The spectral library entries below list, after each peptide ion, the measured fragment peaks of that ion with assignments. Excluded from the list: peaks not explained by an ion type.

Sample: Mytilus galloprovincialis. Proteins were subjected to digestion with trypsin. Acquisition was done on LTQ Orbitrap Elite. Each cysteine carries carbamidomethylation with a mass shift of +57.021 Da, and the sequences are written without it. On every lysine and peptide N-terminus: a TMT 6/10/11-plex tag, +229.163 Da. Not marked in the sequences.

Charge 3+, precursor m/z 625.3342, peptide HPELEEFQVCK
101.070|8 Imm-Q
102.055|12 Imm-E
110.071|5 Imm-H
120.081|60 Imm-F
133.043|5 Imm-C(cam)
199.108|6 int(PE-CO)
215.139|4 int(EL-CO)
227.103|10 int(PE)
230.170|68 tag ion
241.081|3 int(EE-H2O)
243.134|5 int(EL)
259.092|6 int(EE)
276.134|5 int(FQ)
297.166|4 b3²⁺
339.234|17 a1
340.186|8 int(PEL)
367.229|93 b1
376.276|39 y1
469.229|8 int(PELE)
536.307|100 y2
565.328|11 a3
593.324|53 b3
598.269|4 int(PELEE)
635.375|63 y3
678.414|8 a4
706.409|23 b4
746.407|29 y4-NH3
763.434|20 y4
807.454|10 a5
835.451|43 b5
910.503|7 y5
936.501|14 a6
964.494|46 b6
1083.567|7 a7
1111.566|14 b7
Chance of being right: 0.99

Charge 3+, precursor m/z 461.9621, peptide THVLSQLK
101.071|2 Imm-Q
110.071|19 Imm-H
230.170|38 tag ion
303.223|2 a1
331.218|19 b1
376.276|41 y1
440.282|15 a2
450.267|7 b2-H2O
468.277|100 b2
489.360|25 y2
539.350|8 a3
567.346|23 b3
600.392|11 y3-NH3
617.419|4 y3
680.433|3 b4
687.423|3 y4-NH3
704.451|26 y4
817.535|8 y5
Chance of being right: 0.99

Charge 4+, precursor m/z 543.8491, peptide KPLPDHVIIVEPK
110.071|57 Imm-H
185.165|3 int(VI-CO)
199.180|4 int(II-CO)
213.160|3 int(VI)
227.175|3 int(II)
229.118|2 int(VE)
230.170|35 tag ion
376.276|32 y1
473.329|75 y2
584.361|10 y3-H2O
587.428|6 b1
602.371|13 y3
701.438|16 y4
797.567|8 b3
814.522|12 y5
1009.646|100 b5
1118.709|12 a6
1128.693|2 b6-H2O
1146.703|39 b6
1245.772|6 b7
1358.852|3 b8
1471.863|6 y11-NH3
Chance of being right: 0.99

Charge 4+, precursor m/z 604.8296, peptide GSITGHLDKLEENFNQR
110.071|100 Imm-H
120.081|67 Imm-F
175.119|11 y1
230.170|35 tag ion
303.178|3 y2
374.224|15 b2
459.313|13 a3
487.308|17 b3
505.779|3 b8²⁺
564.288|4 y4
586.374|5 int(LDK)
588.355|20 b4
617.381|5 a5
627.367|5 b5-H2O
645.377|69 b5
678.332|10 y5
782.431|3 b6
807.375|12 y6
936.414|13 y7
1049.501|8 y8
1634.864|10 y11
Chance of being right: 0.99

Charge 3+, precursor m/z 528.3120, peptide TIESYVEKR
102.054|8 Imm-E
136.076|43 Imm-Y
175.119|38 y1
230.170|100 tag ion
266.692|7 y2²⁺
303.223|7 a1
331.218|17 b1
416.307|7 a2
444.300|12 b2
515.348|8 y2-NH3
532.374|7 y2
545.349|8 a3
573.345|32 b3
632.381|6 a4
642.368|12 b4-H2O
644.393|19 y3-NH3
660.377|52 b4
743.464|16 y4-NH3
760.487|8 y4
795.442|12 a5
805.429|7 b5-H2O
823.440|29 b5
906.520|7 y5-NH3
993.554|9 y6-NH3
1010.577|16 y6
1051.544|13 b7
1122.597|7 y7-NH3
1139.626|21 y7
Chance of being right: 0.99

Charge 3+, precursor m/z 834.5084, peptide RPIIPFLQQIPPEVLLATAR
101.071|8 Imm-Q
102.055|2 Imm-E
120.081|9 Imm-F
175.119|8 y1
199.108|3 int(PE-CO)
217.134|3 int(PF-CO)
227.103|7 int(PE)
230.170|20 tag ion
242.150|3 int(LQ)
245.129|3 int(PF)
257.125|4 int(QQ)
324.156|7 int(PPE)
326.171|8 int(PEV)
358.213|3 int(IPF)
386.273|6 b1
418.242|5 y4
423.224|7 int(PPEV)
439.255|4 int(PEVL)
531.325|6 y5
536.308|8 int(PPEVL)
568.412|3 a3
579.382|4 b3-NH3
644.410|8 y6
649.390|5 int(PPEVLL)
681.497|8 a4
692.469|11 b4-NH3
709.493|12 b4
743.477|14 y7
806.552|4 b5
872.521|9 y8
925.621|14 a6
936.583|2 b6-NH3
953.616|24 b6
969.574|33 y9
1038.704|19 a7
1049.598|10 y10-NH3
1066.622|100 y10
1066.698|7 b7
1166.765|14 a8
1179.712|5 y11
1180.705|5 y11 isotope
1194.759|34 b8
1294.823|21 a9
1307.769|6 y12
1322.816|20 b9
Chance of being right: 0.99